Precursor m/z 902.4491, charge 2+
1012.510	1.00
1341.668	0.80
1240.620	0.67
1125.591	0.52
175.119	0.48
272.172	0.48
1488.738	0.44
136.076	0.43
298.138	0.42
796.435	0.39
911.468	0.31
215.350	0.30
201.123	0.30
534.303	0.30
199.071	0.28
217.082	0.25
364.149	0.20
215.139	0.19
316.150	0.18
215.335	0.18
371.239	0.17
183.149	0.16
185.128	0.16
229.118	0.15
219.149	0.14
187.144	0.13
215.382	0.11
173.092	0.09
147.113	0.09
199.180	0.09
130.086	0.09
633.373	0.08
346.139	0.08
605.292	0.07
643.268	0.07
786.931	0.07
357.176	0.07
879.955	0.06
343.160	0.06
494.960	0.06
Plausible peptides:
1) ESVFTDITDYVYVPR (secure, 99%)
PTMs: none; Mass error: +6.1 ppm; Intensity explained: 82%; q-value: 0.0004; Neutral mass: 1802.884 Da; Order not shown by the fragments: E1-S2
Fragment assignments: y8 = 1012.510 | y11 = 1341.668 | y10 = 1240.620 | y9 = 1125.591 | y1 = 175.119 | y2 = 272.172 | y12 = 1488.738 | immonium Y = 136.076 | b3-H2O = 298.138 | y6 = 796.435 | y7 = 911.468 | internal DI-CO = 201.123 | y4 = 534.303 | b2-H2O = 199.071 | b2 = 217.082 | internal FTD = 364.149 | internal IT = 215.139 | b3 = 316.150 | y3 = 371.239 | internal DI = 229.118 | internal IT-CO = 187.144 | y5 = 633.373 | internal FTD-H2O = 346.139

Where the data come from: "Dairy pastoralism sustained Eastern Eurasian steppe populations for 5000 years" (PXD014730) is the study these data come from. Ancient dental calculus from individuals at archaeological sites in the Eastern Eurasian steppe was analysed by shotgun proteomics to detect dietary milk proteins. The aim was to date the onset of ruminant and horse dairying across about 5000 years. The sample: organism: Homo sapiens (ancient); material: dental calculus; extract: demineralized, SP3 protein extraction. The proteins had been digested by trypsin. Spectra from Q Exactive.